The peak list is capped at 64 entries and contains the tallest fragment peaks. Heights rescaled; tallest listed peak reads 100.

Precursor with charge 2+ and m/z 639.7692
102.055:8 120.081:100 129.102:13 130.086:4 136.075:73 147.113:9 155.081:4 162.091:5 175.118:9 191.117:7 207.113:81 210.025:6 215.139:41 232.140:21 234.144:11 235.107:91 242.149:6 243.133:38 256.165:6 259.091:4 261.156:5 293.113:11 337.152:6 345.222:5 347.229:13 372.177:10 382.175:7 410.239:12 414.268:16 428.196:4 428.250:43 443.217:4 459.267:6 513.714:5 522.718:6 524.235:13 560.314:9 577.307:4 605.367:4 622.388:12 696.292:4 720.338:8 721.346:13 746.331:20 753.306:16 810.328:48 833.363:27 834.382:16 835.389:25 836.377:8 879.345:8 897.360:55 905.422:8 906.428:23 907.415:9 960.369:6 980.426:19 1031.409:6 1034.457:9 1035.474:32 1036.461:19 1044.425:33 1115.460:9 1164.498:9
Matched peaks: 147.11 [y1 +K], 524.24 [y4 +TM(ox)E], 696.29 [y6 +GD], 753.31 [y7 +G], 810.33 [y8 +G], 897.36 [y9 +S], 1044.43 [y10 +F], 522.72 [y10(2+)], 1115.46 [y11 +A], 235.11 [b2 +YA], 382.18 [b3 +F], 129.10 [y1-H2O], 130.09 [y1-NH3], 746.33 [y8-CH4SO], 833.36 [y9-CH4SO], 879.35 [y9-H2O], 980.43 [y10-CH4SO], 513.71 [y10-H2O(2+)], 207.11 [a2], 102.06 [Imm-E], 120.08 [Imm-F], 136.08 [Imm-Y]
Proposed peptide: YAFSGGGDTM(ox)EK (confident)
Chemical formula: C54H79N13O21S
Calculated mass: 1277.5234 Da
Precursor mass error: +0.3 ppm
Explained intensity: 56%
Protein's organism: Marchantia polymorpha
Stretches of unproven order: G7-D8, T9-E11
Another precursor seems to contribute: LEEANC(cam)TNIGR [z=2] - 175.12 [y1], 232.14 [y2], 243.13 [b2], 345.22 [y3], 372.18 [b3], 459.27 [y4], 560.31 [y5], 834.38 [y7], 905.42 [y8]

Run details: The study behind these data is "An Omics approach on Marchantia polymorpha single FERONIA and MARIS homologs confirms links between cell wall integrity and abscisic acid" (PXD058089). The sample material stems from Marchantia polymorpha. Sample details: run type: fraction series; material: thallus with rhizoids; pooled conditions: Tak-1, Tak-2, Mpfer-1, Mpmri-1; extract: strong cation exchange fractionation; fraction: SCX fraction 5. The peptides come from proteins digested with trypsin. Instrument used: Q Exactive Plus. Fragmentation used: HCD.